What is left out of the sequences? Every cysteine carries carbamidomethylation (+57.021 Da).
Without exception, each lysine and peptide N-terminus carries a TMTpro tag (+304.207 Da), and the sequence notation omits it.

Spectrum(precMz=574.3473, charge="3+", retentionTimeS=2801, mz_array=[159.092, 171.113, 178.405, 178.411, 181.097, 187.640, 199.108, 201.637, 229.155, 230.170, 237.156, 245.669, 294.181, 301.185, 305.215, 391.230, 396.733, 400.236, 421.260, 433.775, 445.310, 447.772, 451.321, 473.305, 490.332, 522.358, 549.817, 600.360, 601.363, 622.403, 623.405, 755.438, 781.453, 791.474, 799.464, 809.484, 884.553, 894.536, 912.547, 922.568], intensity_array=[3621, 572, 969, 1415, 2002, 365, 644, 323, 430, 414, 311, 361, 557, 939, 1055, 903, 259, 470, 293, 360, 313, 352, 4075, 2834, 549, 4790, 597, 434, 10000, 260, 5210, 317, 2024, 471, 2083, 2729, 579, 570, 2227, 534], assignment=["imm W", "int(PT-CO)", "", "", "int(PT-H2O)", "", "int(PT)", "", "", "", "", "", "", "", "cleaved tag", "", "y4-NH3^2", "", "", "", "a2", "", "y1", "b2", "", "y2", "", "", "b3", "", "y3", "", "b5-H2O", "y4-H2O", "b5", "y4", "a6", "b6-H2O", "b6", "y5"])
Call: PAQPTLWTAK
Probability correct: 0.99
Could also be: nothing close
Modified residues: only the fixed ones
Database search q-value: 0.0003

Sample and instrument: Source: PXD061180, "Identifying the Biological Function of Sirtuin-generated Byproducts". Species of origin: Homo sapiens. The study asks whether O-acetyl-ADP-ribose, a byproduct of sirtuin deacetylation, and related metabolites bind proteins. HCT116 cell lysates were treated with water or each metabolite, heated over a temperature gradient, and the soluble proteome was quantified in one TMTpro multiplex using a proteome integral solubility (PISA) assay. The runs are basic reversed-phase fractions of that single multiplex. The sample: strain: HCT116; material: cell lysate; extract: soluble fraction after 48-58 °C heat gradient; multiplexed treatments: water control, O-acetyl-ADP-ribose, ADP-ribose, nicotinamide, NAD, AMP (1 mM each). Digestion protease: trypsin. Fragmentation: HCD; instrument: Orbitrap Fusion Lumos.